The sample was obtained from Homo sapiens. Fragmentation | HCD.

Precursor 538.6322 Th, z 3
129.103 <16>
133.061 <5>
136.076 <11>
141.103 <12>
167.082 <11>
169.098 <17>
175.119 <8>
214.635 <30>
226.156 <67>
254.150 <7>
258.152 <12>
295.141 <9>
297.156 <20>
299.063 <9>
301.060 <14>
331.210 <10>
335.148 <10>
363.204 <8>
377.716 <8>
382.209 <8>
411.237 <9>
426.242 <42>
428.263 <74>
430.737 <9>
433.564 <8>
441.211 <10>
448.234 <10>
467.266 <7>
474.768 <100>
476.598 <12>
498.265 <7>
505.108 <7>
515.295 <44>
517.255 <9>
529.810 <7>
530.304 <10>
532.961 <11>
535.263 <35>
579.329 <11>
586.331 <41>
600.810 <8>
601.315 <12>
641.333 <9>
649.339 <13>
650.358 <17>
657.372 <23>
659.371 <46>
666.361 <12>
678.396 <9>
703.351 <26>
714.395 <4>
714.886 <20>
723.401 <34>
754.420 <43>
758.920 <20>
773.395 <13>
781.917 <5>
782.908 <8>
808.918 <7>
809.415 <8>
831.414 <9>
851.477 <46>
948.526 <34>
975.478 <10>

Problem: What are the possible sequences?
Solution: PAQGSPKPPPAASPGVR, very strong, 99%

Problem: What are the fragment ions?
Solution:
- y1 +R, 175.119
- y3 +GV, 331.210
- y4 +P, 428.263
- y4^2, 214.635
- y5 +S, 515.295
- y5^2, 258.152
- y6 +A, 586.331
- y7 +A, 657.372
- y8 +P, 754.420
- y8^2, 377.716
- y9 +P, 851.477
- y9^2, 426.242
- y10 +P, 948.526
- y10^2, 474.768
- y14^2, 659.371
- y15^2 +Q, 723.401
- y16^2 +A, 758.920
- b2 +PA, 169.098
- b3 +Q, 297.156
- b5 +GS, 441.211
- b7 +PK, 666.361
- b8^2 +P, 382.209
- b9^2 +P, 430.737
- y4-17, 411.237
- y5-17, 498.265
- y11-18^2, 529.810
- y11-17^2, 530.304
- y14-18^2, 650.358
- y15-18^2, 714.395
- y15-17^2, 714.886
- b7-17, 649.339
- a2, 141.103
- parent-17^3, 532.961
- internal PK, 226.156
- internal PGV, 254.150
- internal PPPA, 363.204

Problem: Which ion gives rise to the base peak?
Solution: The peak at m/z 474.768 belongs to y10^2, i.e. the last 10 residues (PPPAASPGVR), charge 2+.